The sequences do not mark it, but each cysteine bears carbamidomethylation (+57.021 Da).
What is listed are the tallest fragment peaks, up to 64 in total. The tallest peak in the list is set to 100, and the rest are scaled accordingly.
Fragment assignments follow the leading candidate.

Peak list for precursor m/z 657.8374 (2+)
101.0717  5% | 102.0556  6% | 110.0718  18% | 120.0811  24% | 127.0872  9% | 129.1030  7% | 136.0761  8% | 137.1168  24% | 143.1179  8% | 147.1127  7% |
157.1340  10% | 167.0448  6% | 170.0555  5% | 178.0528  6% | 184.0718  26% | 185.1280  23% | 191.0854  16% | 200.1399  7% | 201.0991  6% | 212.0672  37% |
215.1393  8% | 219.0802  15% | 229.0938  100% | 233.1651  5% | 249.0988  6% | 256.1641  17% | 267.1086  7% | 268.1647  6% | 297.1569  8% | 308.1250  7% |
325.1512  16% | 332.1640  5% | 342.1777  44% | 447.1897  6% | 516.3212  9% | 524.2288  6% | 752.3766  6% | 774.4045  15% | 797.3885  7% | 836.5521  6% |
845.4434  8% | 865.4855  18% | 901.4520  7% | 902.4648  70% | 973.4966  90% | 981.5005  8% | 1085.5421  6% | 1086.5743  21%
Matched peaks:
ion	m/z
y1+ +R[Label:13C(6)15N(4)]	185.1280
y2+ +A	256.1641
y4+ +LF	516.3212
y6+ +EE	774.4045
y7+ +A	845.4434
y8+ +G	902.4648
y9+ +A	973.4966
y10+ +L	1086.5743
b2+ +NN	229.0938
b3+ +L	342.1777
b2-NH3+	212.0672
b3-NH3+	325.1512
a2+	201.0991
E immonium	102.0556
F immonium	120.0811
Proposed sequence: NNLAGAEELFAR[Label:13C(6)15N(4)], probability 99%
Modifications: a heavy SILAC label on R12
Calculated mass: 1313.6603 Da
Backbone bonds with an ion: 8 of 11
Residues whose order the peaks leave open: L9-F10

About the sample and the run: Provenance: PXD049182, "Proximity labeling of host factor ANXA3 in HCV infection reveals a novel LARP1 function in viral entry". Recorded for this sample: organism: Homo sapiens; hepatitis C virus; strain: Huh7.5; material: cell lysate streptavidin pull-down; extract: biotinylated proteins, streptavidin enrichment, in-gel trypsin digest. Enzyme: trypsin. Acquired on Q Exactive with HCD.